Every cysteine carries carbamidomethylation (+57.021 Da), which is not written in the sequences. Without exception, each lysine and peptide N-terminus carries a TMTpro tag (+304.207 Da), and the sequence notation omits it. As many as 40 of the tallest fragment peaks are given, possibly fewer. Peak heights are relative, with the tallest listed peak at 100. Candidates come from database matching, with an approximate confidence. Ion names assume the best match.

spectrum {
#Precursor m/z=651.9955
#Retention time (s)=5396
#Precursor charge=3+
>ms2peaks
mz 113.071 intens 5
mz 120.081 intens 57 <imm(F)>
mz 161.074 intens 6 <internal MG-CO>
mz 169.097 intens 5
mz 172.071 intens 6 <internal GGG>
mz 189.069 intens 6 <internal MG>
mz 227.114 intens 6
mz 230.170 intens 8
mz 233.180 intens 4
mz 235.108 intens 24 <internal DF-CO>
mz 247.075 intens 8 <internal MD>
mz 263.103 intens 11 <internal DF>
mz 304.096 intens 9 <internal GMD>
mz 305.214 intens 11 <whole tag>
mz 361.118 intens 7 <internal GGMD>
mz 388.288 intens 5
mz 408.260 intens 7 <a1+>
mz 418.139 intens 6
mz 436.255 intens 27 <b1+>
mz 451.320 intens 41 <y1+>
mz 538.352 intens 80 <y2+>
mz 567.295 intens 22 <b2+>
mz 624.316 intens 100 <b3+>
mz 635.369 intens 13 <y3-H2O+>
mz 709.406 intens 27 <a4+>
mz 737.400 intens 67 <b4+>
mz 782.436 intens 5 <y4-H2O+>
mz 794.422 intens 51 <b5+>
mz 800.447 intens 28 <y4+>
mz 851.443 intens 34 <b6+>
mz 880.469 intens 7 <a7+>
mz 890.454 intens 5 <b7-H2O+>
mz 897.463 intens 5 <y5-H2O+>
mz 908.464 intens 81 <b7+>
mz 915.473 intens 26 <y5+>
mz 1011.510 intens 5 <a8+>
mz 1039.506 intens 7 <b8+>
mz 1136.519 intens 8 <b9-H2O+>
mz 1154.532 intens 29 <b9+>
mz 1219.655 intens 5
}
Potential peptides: {"MMGLGGGMDFDSK": 0.99}
Formula: C71[13C]14H138N16[15N]4O25S3
Theoretical neutral mass: 1952.9655 Da
Bonds covered: 11 of 12
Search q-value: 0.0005
Protein match: NAD-dependent protein deacetylase sirtuin-2 (Sirt2, Q5RJQ4)
Location: 263-275
Species: Rattus norvegicus
Order not fixed by the main ion series: F10-D11

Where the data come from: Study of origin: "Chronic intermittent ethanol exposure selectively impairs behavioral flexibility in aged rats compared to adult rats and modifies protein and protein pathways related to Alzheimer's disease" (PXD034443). organism=Rattus norvegicus. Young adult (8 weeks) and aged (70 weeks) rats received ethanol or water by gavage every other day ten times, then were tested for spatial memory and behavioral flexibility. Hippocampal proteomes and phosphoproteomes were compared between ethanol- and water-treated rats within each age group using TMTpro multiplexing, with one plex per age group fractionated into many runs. Cleavage enzyme: trypsin. The instrument in this experiment was Q Exactive HF.